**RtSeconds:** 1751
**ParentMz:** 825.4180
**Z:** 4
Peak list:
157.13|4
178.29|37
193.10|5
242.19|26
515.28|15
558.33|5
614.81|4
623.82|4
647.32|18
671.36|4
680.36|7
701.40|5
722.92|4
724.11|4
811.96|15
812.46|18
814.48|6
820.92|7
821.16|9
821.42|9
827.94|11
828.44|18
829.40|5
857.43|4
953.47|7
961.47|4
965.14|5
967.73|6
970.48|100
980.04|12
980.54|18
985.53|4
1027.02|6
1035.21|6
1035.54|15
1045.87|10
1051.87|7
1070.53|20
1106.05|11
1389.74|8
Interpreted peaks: 558.33 [y5], 857.43 [y16^2], 970.48 [y18^2], 647.32 [y18^3], 1027.02 [y19^2], 1070.53 [y20^2], 1106.05 [y21^2], 701.40 [b7], 814.48 [b8], 623.82 [b12^2], 680.36 [b13^2], 961.47 [y18-H2O^2], 614.81 [b12-H2O^2], 671.36 [b13-H2O^2], 820.92 [p-H2O^4], 821.16 [p-NH3^4], 821.42 [p-NH3^4 isotope]
Sequence: AGKPYLALNC(+57.02)ASIPEDAVESELFGHAPEGKK (90%)
Modifications: carbamidomethylation on C10 | Formula: C146H228N38O47S | Matched intensity: 46% | Cleavages seen: 8 of 30 | Source protein: HTH-type transcriptional regulatory protein TyrR (tyrR, P07604) | Position in protein: 254-284 | Taxon: Escherichia coli | Measured neutral mass: 3297.643 Da | Order taken from the database: A1-A7, N9-C10, P14-E15, D16-A26, P27-K31

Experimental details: Sample origin: Escherichia coli. The sample: fraction: peptide SEC fraction 6. The proteins had been digested by trypsin. The instrument was Orbitrap Fusion Lumos, and the fragmentation method was HCD.